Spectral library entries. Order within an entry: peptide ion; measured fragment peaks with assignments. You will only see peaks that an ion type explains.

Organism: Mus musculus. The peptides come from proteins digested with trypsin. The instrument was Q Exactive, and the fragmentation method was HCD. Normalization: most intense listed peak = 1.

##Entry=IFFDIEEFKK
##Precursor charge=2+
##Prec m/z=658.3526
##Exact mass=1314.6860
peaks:
120.081;0.92 "F immonium"
129.102;0.20 "y1-H2O"
130.087;0.06 "y1-NH3"
147.113;0.10 "y1"
233.165;1.00 "a2"
235.108;0.03 "internal FD-CO"
243.135;0.03 "internal IE"
259.092;0.03 "internal EE"
261.160;0.33 "b2"
263.102;0.04 "internal FD"
267.149;0.10 "internal FF-CO"
275.208;0.09 "y2"
276.170;0.10 "internal FK"
295.144;0.04 "internal FF"
358.161;0.03 "internal DIE"
372.175;0.03 "internal IEE"
410.170;0.08 "internal FFD"
422.275;0.12 "y3"
487.203;0.06 "internal DIEE"
523.260;0.05 "b4"
528.276;0.06 "y8++"
551.320;0.09 "y4"
601.808;0.06 "y9++"
662.348;0.03 "y5-H2O"
680.363;0.12 "y5"
793.445;0.17 "y6"
908.471;0.27 "y7"
1055.539;0.56 "y8"
1202.615;0.15 "y9"
Estimated confidence: 99%

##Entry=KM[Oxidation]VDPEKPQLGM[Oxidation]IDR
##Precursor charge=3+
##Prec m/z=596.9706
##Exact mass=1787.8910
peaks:
102.055;0.13 "E immonium"
175.119;0.82 "y1"
212.139;0.26 "b2-CH4SO"
276.137;0.22 "b2"
355.198;0.49 "internal PEK"
426.234;0.26 "b4-CH4SO"
441.247;0.36 "y8-CH4SO++"
473.246;0.77 "y8++"
490.234;0.44 "b4"
537.290;0.26 "y9++"
543.286;0.31 "y5-CH4SO"
575.639;1.00 "p-CH4SO+++"
591.293;0.18 "p-NH3+++"
607.290;0.37 "y5"
618.342;0.63 "y11-CH4SO++"
650.339;0.81 "y11++"
656.369;0.21 "y6-CH4SO"
675.854;0.15 "y12-CH4SO++"
707.851;0.17 "y12++"
716.321;0.18 "b6"
720.367;0.31 "y6"
757.392;0.30 "y13++"
798.904;0.45 "b14-H2O++"
844.414;0.16 "b7"
881.479;0.67 "y8-CH4SO"
945.480;0.75 "y8"
Estimated confidence: 99%